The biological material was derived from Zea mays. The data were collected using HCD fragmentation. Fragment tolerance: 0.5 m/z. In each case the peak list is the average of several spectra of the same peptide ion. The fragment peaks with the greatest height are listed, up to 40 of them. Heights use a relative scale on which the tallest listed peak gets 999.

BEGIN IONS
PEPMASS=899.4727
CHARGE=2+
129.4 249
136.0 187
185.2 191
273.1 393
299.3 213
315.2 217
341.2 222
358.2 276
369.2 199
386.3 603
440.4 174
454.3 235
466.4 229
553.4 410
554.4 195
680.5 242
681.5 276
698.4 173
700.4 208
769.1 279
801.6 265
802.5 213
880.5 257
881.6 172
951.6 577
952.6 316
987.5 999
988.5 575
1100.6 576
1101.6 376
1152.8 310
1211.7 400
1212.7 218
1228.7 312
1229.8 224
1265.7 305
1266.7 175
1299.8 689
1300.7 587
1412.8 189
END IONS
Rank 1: LSNALAQLGETFSGYVK (0.99)
PTMs: none
Molecular formula: C81H128N20O26
Theoretical neutral mass: 1796.9309 Da
Bond coverage: 10 of 16
Ions assigned:
136.0 immonium Y
315.2 b3
358.2 a4
369.2 b4-NH3
386.3 b4
466.4 y4
553.4 y5
554.4 y5 isotope
680.5 b7-H2O
681.5 b7-NH3
698.4 b7
700.4 y6
801.6 y7
987.5 y9
988.5 y9 isotope
1100.6 y10
1101.6 y10 isotope
1211.7 y11-NH3
1212.7 y11-NH3 isotope
1228.7 y11
1229.8 y11 isotope
1299.8 y12
1300.7 y12 isotope
1412.8 y13